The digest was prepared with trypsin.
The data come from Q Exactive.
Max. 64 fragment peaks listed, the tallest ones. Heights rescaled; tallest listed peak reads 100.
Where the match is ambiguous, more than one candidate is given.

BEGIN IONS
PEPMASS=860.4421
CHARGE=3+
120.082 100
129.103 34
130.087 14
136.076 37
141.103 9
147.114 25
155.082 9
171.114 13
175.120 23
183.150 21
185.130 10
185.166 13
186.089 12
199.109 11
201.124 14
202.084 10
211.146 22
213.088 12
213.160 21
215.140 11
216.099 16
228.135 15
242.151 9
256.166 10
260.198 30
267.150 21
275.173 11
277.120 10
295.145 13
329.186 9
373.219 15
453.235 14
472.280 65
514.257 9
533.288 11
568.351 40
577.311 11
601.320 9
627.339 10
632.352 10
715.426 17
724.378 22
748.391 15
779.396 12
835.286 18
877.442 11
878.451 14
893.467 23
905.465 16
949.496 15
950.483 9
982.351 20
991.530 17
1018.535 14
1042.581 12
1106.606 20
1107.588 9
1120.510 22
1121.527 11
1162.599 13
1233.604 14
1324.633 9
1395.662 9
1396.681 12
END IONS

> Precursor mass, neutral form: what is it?
The value is 2578.304 Da, the product of (m/z − 1.00728) and 3.

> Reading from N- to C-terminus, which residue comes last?
K, lysine.

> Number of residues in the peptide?
Number of residues: 23.

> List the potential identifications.
FFASQGGPIILSQIENEFEPDLK 99%

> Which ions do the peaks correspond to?
Imm-F = 120.08 | y4 = 472.28 | y1-18 = 129.10 | y2 = 260.20 | y1 = 147.11 | y9 = 1120.51 | a2 = 267.15 | b9 = 905.47 | y6 = 748.39 | y1-17 = 130.09 | y10 = 1233.60 | b10 = 1018.54 | b2 = 295.15 | y7 = 877.44 | y20^2 = 1107.59 | y5 = 601.32 | int LSQ = 329.19

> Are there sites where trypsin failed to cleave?
No missed sites.

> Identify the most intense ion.
The ion at m/z 120.082 is Imm-F, corresponding to the immonium ion of phenylalanine.